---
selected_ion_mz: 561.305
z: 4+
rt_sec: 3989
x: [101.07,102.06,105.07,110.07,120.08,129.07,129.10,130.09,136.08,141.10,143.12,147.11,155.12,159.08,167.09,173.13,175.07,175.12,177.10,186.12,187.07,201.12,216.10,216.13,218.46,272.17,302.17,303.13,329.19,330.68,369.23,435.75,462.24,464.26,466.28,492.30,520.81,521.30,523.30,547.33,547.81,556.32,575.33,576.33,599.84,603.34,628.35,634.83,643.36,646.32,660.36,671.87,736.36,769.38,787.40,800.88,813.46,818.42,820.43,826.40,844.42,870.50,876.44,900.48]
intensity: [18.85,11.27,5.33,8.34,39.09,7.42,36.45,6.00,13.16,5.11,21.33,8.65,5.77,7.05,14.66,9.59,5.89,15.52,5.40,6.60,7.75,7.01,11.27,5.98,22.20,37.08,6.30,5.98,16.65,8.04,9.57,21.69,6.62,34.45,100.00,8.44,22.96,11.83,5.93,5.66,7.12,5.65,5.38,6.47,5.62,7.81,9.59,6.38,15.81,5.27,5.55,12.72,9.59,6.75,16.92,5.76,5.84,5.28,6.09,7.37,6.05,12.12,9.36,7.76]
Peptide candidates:
#1 KLASQGDSISSQLGPIH[Carbamidomethyl]PPPR - 70%
#2 anything else - 30%
Peaks accounted for: 101.07 imm. Q; 110.07 imm. H; 159.08 int AS; 173.13 int SI-CO; 175.07 int SS; 175.12 y1; 201.12 int SI; 216.10 int SQ; 272.17 y2; 303.13 int SSQ; 330.68 y5++; 369.23 y3; 435.75 y7++; 462.24 int GPIH[Carbamidomethyl]; 464.26 y8++; 466.28 y4; 520.81 y9++; 576.33 y10-NH3++; 628.35 y11++; 660.36 y5; 671.87 y12++; 769.38 b8-H2O; 787.40 b8; 820.43 y15-H2O++; 870.50 y7; 900.48 b9

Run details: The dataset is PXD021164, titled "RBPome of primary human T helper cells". The sample was sourced from Homo sapiens. Proteolysis: trypsin. Spectra from Q Exactive HF, fragmentation method HCD.